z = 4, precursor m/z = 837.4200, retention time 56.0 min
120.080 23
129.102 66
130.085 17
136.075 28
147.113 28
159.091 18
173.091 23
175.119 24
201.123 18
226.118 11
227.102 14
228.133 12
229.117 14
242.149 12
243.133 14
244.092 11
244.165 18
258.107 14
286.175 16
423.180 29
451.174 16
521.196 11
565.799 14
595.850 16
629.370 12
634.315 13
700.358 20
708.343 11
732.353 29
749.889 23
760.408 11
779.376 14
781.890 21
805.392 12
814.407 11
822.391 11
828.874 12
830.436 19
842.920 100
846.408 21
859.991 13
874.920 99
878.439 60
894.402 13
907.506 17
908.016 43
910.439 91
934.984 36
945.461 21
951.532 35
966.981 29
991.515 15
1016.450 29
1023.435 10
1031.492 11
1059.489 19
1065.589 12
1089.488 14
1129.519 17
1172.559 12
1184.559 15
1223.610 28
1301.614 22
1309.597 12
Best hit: TALPTSGSSAGELELLAGEVPARSPGAFDM[Oxidation]SGVR 90%
Modified residues: oxidation on M30
Molecular formula: C142H232N40O51S
Monoisotopic mass: 3345.6511 Da
Intensity explained: 48%
Backbone bonds with an ion: 11 of 33
Organism: Homo sapiens
Residues whose order the peaks leave open: T1-A2, P4-E12, L13-E14, P21-V33
Peak labels: 842.920 (y17-CH4SO²⁺), 874.920 (y17²⁺), 910.439 (y18²⁺), 878.439 (y18-CH4SO²⁺), 934.984 (y19-CH4SO²⁺), 966.981 (y19²⁺), 732.353 (y14²⁺), 175.119 (y1), 120.080 (Imm-F), 749.889 (y15-CH4SO²⁺), 173.091 (b2), 1301.614 (b14), 781.890 (y15²⁺), 846.408 (y16²⁺), 700.358 (y14-CH4SO²⁺), 1059.489 (b12), 286.175 (b3), 258.107 (int. AGE), 242.149 (int. LAG), 1031.492 (a12), 814.407 (y16-CH4SO²⁺), 226.118 (int. PGA)

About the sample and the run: The sample comes from Homo sapiens. Recorded for this sample: clinical group: histologically normal; time: fetal; material: testis; extract: basic reversed-phase peptide fractionation; method: basic reversed-phase fractionation, LTQ Orbitrap Elite; fraction: 12. Proteolysis was carried out with trypsin. Fragmentation used: HCD.